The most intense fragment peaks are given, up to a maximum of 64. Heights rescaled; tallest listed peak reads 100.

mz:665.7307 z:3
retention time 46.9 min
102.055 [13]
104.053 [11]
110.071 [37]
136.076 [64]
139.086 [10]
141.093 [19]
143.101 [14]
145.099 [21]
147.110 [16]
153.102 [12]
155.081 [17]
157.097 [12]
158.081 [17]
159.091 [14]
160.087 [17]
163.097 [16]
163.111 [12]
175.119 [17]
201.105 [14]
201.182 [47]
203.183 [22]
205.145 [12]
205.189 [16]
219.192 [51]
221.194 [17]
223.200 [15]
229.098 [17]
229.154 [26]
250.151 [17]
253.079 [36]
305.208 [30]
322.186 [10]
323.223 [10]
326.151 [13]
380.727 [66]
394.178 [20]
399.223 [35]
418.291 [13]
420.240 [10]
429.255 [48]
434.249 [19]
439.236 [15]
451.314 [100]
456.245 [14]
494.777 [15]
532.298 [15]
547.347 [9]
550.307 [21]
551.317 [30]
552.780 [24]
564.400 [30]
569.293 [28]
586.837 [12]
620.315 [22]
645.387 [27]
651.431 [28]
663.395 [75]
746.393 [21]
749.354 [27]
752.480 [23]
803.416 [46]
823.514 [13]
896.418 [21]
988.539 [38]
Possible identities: {"[+304.2054]-SASLPPMLAATSIK[+304.2054]": "confident, 99%"}
Chemical formula: C75[13C]14H155N21[15N]2O25S; Calculated mass: 1994.1696 Da; Precursor mass error: +0.4 ppm; Source protein: Serine palmitoyltransferase 1 (C7M84_023997, A0A423U2A2); Location: 336-349
Fragment ions:
- 451.31: y1+
- 564.40: y2+
- 651.43: y3+
- 752.48: y4+
- 823.51: y5+
- 550.31: b3+
- 663.40: b4+
- 988.54: b7+
- 532.30: b3-H2O+
- 645.39: b4-H2O+
- 326.15: int. PPM
- 439.24: int. LPPM
- 104.05: immonium M

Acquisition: Sample origin: Penaeus vannamei. Sample conditions: material: hepatopancreas; treatment: white spot syndrome virus infection; time: 12 h post infection. The proteins were cleaved with trypsin. The instrument in this experiment was Q Exactive HF.